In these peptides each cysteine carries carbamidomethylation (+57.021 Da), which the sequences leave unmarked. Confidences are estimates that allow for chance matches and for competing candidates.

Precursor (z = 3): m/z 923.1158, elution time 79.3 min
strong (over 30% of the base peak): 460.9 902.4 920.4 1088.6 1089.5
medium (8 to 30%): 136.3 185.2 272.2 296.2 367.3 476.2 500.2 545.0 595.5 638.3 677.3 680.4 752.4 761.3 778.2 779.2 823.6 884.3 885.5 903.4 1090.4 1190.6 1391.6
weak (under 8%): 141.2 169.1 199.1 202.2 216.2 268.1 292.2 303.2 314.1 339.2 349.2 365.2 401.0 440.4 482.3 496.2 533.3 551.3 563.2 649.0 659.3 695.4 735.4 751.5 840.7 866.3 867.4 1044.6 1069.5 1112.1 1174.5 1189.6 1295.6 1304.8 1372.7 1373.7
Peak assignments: {"y2+": 272.2, "y6+": 638.3, "y7+": 695.4, "y8+": 752.4, "y9+": 823.6, "y10+": 920.4, "y10++": 460.9, "y11++": 496.2, "y12+": 1088.6, "y12++": 545.0, "y13+": 1189.6, "y13++": 595.5, "b3+": 314.1, "b5+": 482.3, "b9+": 902.4, "b10++": 500.2, "y7-H2O+": 677.3, "y8-NH3+": 735.4, "y15-H2O+": 1372.7, "b3-H2O+": 296.2, "b4-H2O+": 367.3, "b9-H2O+": 884.3, "a2+": 199.1, "y12+ isotope": 1089.5}
Top candidate: EPSAPSFSVPSYQSNTPAPAGGPTPAPR, probability 0.90
Molecular formula: C122H183N33O41 | Calculated mass: 2766.3249 Da | Error: +0.2 ppm | Explained intensity: 61% | Bonds covered: 13 of 27 | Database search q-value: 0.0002 | Protein: Programmed cell death 6-interacting protein (pdcd6ip, A0A8M2B6D5) | Protein positions: 718-745 | Precursor neutral mass: 2766.326 Da | Stretches of unproven order: E1-S3, A4-P5, S6-V9, S11-N15, P23-A26, P27-R28

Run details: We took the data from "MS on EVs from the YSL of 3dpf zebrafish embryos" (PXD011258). Taxon: Danio rerio. Conditions of this sample: material: extracellular vesicles. The sample was digested using trypsin. Acquisition details: instrument LTQ Orbitrap, fragmentation HCD. Fragment masses are of low resolution, good to about 0.5 m/z.